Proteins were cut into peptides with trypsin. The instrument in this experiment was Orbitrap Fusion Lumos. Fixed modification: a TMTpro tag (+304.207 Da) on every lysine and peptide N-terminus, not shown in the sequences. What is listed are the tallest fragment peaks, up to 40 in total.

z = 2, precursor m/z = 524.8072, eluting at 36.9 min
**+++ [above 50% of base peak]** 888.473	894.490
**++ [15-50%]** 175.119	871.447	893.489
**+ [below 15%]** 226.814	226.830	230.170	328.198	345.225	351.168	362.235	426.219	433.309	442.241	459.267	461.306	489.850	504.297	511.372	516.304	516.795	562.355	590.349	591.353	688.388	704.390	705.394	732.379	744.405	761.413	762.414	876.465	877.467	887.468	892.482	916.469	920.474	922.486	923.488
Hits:
* GVENGLR, 99%
Modifications: only the fixed ones
Molecular formula: C38[13C]7H78N12[15N]2O14
Calculated monoisotopic mass: 1047.5997 Da
Precursor mass error: +0.1 ppm
Share of listed intensity explained: 16%
Backbone bonds with an ion: 6 of 6
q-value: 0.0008
Order not fixed by the main ion series: none
Annotation: 175.119 -> y1 | 345.225 -> y3 | 459.267 -> y4 | 362.235 -> b1 | 461.306 -> b2 | 590.349 -> b3 | 704.390 -> b4 | 761.413 -> b5 | 328.198 -> y3-NH3 | 442.241 -> y4-NH3 | 433.309 -> a2 | 562.355 -> a3